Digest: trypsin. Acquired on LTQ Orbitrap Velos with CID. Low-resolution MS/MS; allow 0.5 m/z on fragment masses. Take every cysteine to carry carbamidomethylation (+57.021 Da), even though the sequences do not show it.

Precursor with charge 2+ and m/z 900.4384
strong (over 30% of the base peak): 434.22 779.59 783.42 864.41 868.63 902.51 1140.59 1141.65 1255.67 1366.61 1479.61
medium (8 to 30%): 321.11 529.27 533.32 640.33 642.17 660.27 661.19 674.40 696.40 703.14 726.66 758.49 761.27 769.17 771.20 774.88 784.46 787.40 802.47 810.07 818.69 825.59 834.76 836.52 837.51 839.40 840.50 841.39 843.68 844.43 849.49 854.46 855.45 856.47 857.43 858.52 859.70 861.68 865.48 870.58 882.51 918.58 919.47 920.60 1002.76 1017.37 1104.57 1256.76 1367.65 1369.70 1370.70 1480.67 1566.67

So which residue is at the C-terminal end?
Lysine, K.

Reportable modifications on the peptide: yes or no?
Yes. The peptide carries the following: acetylation on the N-terminus.

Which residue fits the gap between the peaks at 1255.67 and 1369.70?
The gap is 114.03, which matches asparagine (N), residue mass 114.04.

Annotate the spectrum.
y10: 1140.59
y14++: 779.59
y7: 783.42
b13: 1479.61
y11: 1255.67
y10 13C: 1141.65
b12: 1366.61
y4: 434.22
y6: 696.40
b10: 1104.57
y7 13C: 784.46
b6: 660.27
y5: 533.32
b9: 1017.37
y3: 321.11
y12: 1369.70
y12 13C: 1370.70
b12 13C: 1367.65
y11 13C: 1256.76
b6-H2O: 642.17
b13 13C: 1480.67
b14: 1566.67

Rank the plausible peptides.
[Acetyl]-AETSNDPFLSYVLSSK
Est. probability: 0.99
Close rivals: none in contention

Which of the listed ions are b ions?
b6, b9, b10, b12, b13 and b14.

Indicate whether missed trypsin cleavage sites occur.
No missed sites.

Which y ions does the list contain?
y3, y4, y5, y6, y7, y10, y11, y12 and y14.

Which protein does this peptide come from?
Protein transport protein USE1 (USE1, P53146), residues 2 to 17.